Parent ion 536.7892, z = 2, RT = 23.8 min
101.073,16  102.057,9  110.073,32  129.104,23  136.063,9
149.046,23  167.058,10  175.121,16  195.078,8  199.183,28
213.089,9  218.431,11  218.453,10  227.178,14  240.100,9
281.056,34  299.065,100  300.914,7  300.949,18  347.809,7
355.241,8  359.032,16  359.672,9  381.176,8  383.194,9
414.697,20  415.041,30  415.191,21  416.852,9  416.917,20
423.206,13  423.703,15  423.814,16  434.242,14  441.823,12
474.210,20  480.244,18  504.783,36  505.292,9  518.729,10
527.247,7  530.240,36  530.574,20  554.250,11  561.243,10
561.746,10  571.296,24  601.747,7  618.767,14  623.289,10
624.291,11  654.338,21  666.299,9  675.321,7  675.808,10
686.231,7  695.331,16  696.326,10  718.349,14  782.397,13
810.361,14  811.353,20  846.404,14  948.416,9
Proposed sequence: LLQM(ox)HATSR (prob. 0.99)
Mods: oxidation on M4
Calculated monoisotopic mass: 1071.5495 Da
Mass error: +13.4 ppm
Explained intensity: 29%
Labelled peaks:
101.073,16(immonium Q)  102.057,9(unassigned)  110.073,32(immonium H)  129.104,23(unassigned)  136.063,9(unassigned)
149.046,23(unassigned)  167.058,10(unassigned)  175.121,16(y1)  195.078,8(unassigned)  199.183,28(a2)
213.089,9(unassigned)  218.431,11(unassigned)  218.453,10(unassigned)  227.178,14(b2)  240.100,9(unassigned)
281.056,34(unassigned)  299.065,100(unassigned)  300.914,7(unassigned)  300.949,18(unassigned)  347.809,7(unassigned)
355.241,8(b3)  359.032,16(unassigned)  359.672,9(y6++)  381.176,8(unassigned)  383.194,9(unassigned)
414.697,20(y7-H2O++)  415.041,30(unassigned)  415.191,21(y7-NH3++)  416.852,9(unassigned)  416.917,20(unassigned)
423.206,13(unassigned)  423.703,15(y7++)  423.814,16(unassigned)  434.242,14(y4)  441.823,12(unassigned)
474.210,20(unassigned)  480.244,18(y8++)  504.783,36(unassigned)  505.292,9(unassigned)  518.729,10(unassigned)
527.247,7(unassigned)  530.240,36(unassigned)  530.574,20(unassigned)  554.250,11(unassigned)  561.243,10(unassigned)
561.746,10(unassigned)  571.296,24(y5)  601.747,7(unassigned)  618.767,14(unassigned)  623.289,10(unassigned)
624.291,11(unassigned)  654.338,21(y6-CH4SO)  666.299,9(unassigned)  675.321,7(unassigned)  675.808,10(unassigned)
686.231,7(unassigned)  695.331,16(unassigned)  696.326,10(unassigned)  718.349,14(y6)  782.397,13(y7-CH4SO)
810.361,14(unassigned)  811.353,20(unassigned)  846.404,14(y7)  948.416,9(unassigned)

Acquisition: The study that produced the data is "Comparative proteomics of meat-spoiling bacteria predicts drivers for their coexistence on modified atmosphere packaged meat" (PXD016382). The sample: material: bacterial cells; medium: meat simulation medium; time: exponential growth phase. The protein sample was treated with trypsin for digestion. The instrument was Q Exactive HF-X, and the fragmentation method was HCD.